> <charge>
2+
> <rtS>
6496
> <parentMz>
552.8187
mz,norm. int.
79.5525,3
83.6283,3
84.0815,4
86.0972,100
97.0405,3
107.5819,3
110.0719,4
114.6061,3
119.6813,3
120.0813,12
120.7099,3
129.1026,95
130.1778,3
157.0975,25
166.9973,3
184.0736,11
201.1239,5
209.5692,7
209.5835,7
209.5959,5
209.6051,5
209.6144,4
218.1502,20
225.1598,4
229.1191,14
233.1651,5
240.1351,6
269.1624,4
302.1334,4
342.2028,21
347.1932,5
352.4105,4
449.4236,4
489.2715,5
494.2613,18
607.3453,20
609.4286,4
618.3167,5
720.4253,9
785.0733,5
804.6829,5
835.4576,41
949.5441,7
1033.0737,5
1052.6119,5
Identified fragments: 218.1502 = y2; 347.1932 = y3; 494.2613 = y4; 607.3453 = y5; 720.4253 = y6; 835.4576 = y7; 157.0975 = b2; 201.1239 = y2-NH3; 129.1026 = a2; 229.1191 = int(ID); 342.2028 = int(IDL); 489.2715 = int(DLIF); 84.0815 = imm(K-NH3); 86.0972 = imm(L/I); 120.0813 = imm(F)
Candidate: GVIDLIFEKA
Estimated confidence: confident, 99%
Also possible: nothing close
PTMs: none; Formula: C52H85N11O15; Theoretical neutral mass: 1103.6227 Da; Error: +0.2 ppm; Cleavages seen: 7 of 9; From protein: Eukaryotic translation initiation factor 4 gamma 1 (EIF4G1, Q04637); Residues: 796-805; Organism: Homo sapiens; Residues the ladder does not order: G1-V2, K9-A10

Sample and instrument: The sample was prepared from Homo sapiens. Digestion protocol: none (no protease). The peptides were measured on Q Exactive HF.